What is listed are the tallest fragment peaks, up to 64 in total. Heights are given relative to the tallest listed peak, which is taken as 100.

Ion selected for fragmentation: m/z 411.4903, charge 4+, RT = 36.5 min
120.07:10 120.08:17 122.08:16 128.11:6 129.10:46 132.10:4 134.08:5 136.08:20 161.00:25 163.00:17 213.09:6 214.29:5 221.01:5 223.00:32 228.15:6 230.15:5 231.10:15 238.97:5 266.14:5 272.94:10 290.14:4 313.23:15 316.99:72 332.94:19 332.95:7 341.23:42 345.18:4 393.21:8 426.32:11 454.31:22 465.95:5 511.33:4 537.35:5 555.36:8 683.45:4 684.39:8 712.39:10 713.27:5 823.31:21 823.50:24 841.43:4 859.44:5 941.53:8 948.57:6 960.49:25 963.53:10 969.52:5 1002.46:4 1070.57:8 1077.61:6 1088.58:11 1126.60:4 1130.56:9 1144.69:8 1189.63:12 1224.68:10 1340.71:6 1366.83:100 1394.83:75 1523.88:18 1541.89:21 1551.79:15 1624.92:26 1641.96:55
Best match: RAIITKSFARIHET [near certain]
Chemical formula: C73H123N23O20 | Bond coverage: 8 of 13 | From protein: Aconitate hydratase, mitochondrial (ACO2, Q99798) | Location: 684-697 | Observed mass: 1641.932 Da | Residues whose order the peaks leave open: R1-A2, S7-R10, I11-H12
Annotated peaks: 120.07 y1 +T, 960.49 y8, 1088.58 y9 +K, 1189.63 y10 +T, 228.15 b2 +RA, 341.23 b3 +I, 454.31 b4 +I, 555.36 b5 +T, 683.45 b6 +K, 1144.69 b10, 1394.83 b12 +IH, 1523.88 b13 +E, 231.10 y2-H2O, 1070.57 y9-H2O, 537.35 b5-H2O, 313.23 a3, 426.32 a4, 1366.83 a12, 120.08 F immonium

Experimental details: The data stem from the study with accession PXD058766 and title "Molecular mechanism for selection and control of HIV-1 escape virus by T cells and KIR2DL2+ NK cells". The study's record names Homo sapiens and Human immunodeficiency virus 1. Sample details: strain: CD4.221-C*12:02; material: B lymphoblastoid cells; treatment: HIV-1 NL4-3 infection; genotype: virus wild type; time: 3 days post infection; extract: HLA class I peptides (W6/32 immunoprecipitation); fraction: even fraction pool. The peptides went into the measurement without being digested by a protease. These spectra were measured on Q Exactive HF.